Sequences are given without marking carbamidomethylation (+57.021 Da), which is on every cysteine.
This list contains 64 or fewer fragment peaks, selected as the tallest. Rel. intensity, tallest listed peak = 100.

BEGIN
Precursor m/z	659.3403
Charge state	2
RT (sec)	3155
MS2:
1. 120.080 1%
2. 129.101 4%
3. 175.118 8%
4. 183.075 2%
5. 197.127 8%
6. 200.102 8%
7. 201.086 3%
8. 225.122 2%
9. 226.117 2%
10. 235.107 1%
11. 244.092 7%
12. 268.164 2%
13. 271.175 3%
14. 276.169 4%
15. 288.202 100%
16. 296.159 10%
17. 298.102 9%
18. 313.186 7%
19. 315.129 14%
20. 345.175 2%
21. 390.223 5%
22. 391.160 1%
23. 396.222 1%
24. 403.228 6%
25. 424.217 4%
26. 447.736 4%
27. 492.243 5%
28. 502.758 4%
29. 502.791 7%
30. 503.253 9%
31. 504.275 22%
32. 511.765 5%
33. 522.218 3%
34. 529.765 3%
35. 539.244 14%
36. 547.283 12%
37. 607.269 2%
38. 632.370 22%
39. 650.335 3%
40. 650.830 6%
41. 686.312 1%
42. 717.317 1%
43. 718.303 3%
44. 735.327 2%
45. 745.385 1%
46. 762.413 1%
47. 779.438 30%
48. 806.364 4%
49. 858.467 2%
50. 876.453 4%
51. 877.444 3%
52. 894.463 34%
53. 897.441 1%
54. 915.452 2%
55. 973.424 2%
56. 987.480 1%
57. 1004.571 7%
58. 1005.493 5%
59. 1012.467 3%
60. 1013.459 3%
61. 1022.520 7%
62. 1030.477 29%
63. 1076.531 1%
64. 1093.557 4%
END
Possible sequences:
* [-18.0106]-EIAQDFKTDLR (prob. 75%)
Observed mass: 1316.666 Da
Annotation:
120.080 imm. F
175.118 y1
197.127 a2
200.102 int AQ
225.122 b2
244.092 int QD
268.164 a3
271.175 y2-17
276.169 int FK
288.202 y2
296.159 b3
313.186 int IAQ
315.129 int AQD
345.175 int KTD
390.223 y6^2
391.160 int QDF
396.222 a4
403.228 y3
424.217 b4
447.736 y7^2
492.243 int DFKT
502.758 y8-18^2
503.253 y8-17^2
504.275 y4
511.765 y8^2
522.218 b5-17
539.244 b5
547.283 y9^2
632.370 y5
650.335 p-18^2
650.830 p-17^2
686.312 b6
762.413 y6-17
779.438 y6
876.453 y7-18
877.444 y7-17
894.463 y7
897.441 b8-18
915.452 b8
1005.493 y8-17
1012.467 b9-18
1013.459 b9-17
1022.520 y8
1030.477 b9
1076.531 y9-17
1093.557 y9

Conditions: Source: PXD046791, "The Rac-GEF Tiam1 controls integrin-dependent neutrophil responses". Taxonomy: Mus musculus. Experimental condition: material: neutrophils; treatment: fMLP; bait GST-Rac1-G15A; extract: GST-Rac1-G15A pull-down, high-pH reversed-phase fractions. Cleaved with trypsin. Acquisition details: instrument Orbitrap Fusion Lumos, fragmentation HCD.